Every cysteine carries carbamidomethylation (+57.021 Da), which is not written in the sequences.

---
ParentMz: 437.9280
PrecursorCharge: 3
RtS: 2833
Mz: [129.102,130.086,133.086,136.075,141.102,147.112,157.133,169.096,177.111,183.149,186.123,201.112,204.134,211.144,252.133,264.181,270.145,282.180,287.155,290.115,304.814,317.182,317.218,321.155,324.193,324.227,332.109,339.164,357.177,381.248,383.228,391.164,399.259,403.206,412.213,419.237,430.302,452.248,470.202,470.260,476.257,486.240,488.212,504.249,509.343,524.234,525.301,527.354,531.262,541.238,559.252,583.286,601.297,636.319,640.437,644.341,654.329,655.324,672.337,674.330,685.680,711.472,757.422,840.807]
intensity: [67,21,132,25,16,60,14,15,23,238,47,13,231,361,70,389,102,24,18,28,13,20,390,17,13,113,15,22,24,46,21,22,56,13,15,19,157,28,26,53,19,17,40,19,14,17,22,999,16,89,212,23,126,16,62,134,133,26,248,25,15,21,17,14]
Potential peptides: {"LPATSMAIPLIGK": 0.99}
Calculated mass: 1310.7632 Da; Precursor error: -0.8 ppm; Intensity explained: 85%; Cleavages seen: 11 of 12; Protein: Acetylcholine receptor subunit delta (CHRND, Q07001); Position in protein: 299-311; Taxon: Homo sapiens; Observed mass: 1310.762 Da
Peak labels:
| m/z | ion |
|---|---|
| 147.112 | y1+ |
| 204.134 | y2+ |
| 317.218 | y3+ |
| 430.302 | y4+ |
| 527.354 | y5+ |
| 264.181 | y5++ |
| 640.437 | y6+ |
| 711.472 | y7+ |
| 211.144 | b2+ |
| 282.180 | b3+ |
| 383.228 | b4+ |
| 470.260 | b5+ |
| 601.297 | b6+ |
| 672.337 | b7+ |
| 129.102 | y1-H2O+ |
| 130.086 | y1-NH3+ |
| 186.123 | y2-H2O+ |
| 452.248 | b5-H2O+ |
| 583.286 | b6-H2O+ |
| 654.329 | b7-H2O+ |
| 183.149 | a2+ |
| 644.341 | a7+ |
| 141.102 | int PA-CO |
| 169.096 | int PA |
| 252.133 | int PAT-H2O |
| 270.145 | int PAT |
| 290.115 | int SMA |
| 324.227 | int IPL |
| 357.177 | int PATS |
| 381.248 | int PLIG |
| 391.164 | int ATSM |
| 488.212 | int PATSM |
| 559.252 | int PATSMA |

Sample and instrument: Derived from Homo sapiens. Protease for the digest: trypsin. Fragment ions were generated by HCD.